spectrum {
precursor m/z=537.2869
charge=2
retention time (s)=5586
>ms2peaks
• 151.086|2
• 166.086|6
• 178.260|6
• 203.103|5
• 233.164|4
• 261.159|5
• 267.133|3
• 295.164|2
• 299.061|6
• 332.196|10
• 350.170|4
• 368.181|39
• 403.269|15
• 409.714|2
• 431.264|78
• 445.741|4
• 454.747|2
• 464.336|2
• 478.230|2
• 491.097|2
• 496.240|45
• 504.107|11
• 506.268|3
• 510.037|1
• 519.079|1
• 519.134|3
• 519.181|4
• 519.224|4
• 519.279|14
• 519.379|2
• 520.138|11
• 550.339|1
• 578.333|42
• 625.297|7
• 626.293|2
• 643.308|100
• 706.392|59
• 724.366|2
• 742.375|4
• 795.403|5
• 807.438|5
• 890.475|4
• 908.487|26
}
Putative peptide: LFAVFQTTF [0.99]
Theoretical neutral mass: 1072.5593 Da | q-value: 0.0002 | Protein match: Oncostatin-M-specific receptor subunit beta (OSMR, Q99650) | Species: Homo sapiens | Measured neutral mass: 1072.559 Da | Residues the ladder does not order: L1-F2
Peak annotations: 166.086 is y1, 203.103 is int. TT, 233.164 is a2, 261.159 is b2, 267.133 is y2, 332.196 is b3, 350.170 is y3-H2O, 368.181 is y3, 403.269 is a4, 431.264 is b4, 478.230 is y4-H2O, 496.240 is y4, 550.339 is a5, 578.333 is b5, 625.297 is y5-H2O, 643.308 is y5, 706.392 is b6, 724.366 is y6-H2O, 742.375 is y6, 795.403 is y7-H2O, 807.438 is b7, 890.475 is b8-H2O, 908.487 is b8

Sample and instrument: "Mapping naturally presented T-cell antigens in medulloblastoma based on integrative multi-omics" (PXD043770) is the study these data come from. The sample is from Homo sapiens. Recorded for this sample: material: brain tumor tissue; clinical group: medulloblastoma; extract: HLA class I immunoprecipitation (W6/32). Which protease was used? None; the peptides were measured undigested. Acquired on Orbitrap Fusion Lumos with CID.